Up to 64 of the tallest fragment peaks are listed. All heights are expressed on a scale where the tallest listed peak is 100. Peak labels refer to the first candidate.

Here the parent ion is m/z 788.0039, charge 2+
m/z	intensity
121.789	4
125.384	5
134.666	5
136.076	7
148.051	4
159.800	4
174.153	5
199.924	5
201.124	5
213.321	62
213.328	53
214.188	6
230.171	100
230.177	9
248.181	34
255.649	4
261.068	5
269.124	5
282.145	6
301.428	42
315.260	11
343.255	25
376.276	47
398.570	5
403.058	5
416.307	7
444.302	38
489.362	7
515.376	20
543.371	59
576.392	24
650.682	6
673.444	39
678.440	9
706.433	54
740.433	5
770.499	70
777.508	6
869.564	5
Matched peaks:
* 376.276 = y1+ +K(+229.16)
* 489.362 = y2+ +I
* 576.392 = y3+ +S
* 673.444 = y4+ +P
* 770.499 = y5+ +P
* 869.564 = y6+ +V
* 343.255 = b1+ +(+229.16)-L
* 444.302 = b2+ +T
* 543.371 = b3+ +V
* 706.433 = b4+ +Y
* 315.260 = a1+
* 416.307 = a2+
* 515.376 = a3+
* 678.440 = a4+
* 201.124 = int(TV)
* 282.145 = int(PPS)
* 136.076 = immonium Y
* 230.171 = intact tag
Candidate peptides:
1) (+229.16)-LTVYVPPSIK(+229.16) [very strong]
Chemical formula: C70[13C]8H129N13[15N]2O18
Precursor error: +5.3 ppm
Matched intensity: 66%
Backbone bonds with an ion: 9 of 9
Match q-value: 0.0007
Neutral mass: 1573.993 Da

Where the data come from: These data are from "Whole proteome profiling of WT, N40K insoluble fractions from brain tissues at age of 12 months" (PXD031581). The sample was obtained from Mus musculus. Recorded for this sample: run type: fraction series; material: hippocampus; time: 12 months of age; extract: RIPA-insoluble fraction (8 M urea, 2% SDS); tmt mix: wild type and N40K transgenic; fraction: 35. Digestion of the proteins employed trypsin. Run on Q Exactive HF, fragmented with HCD.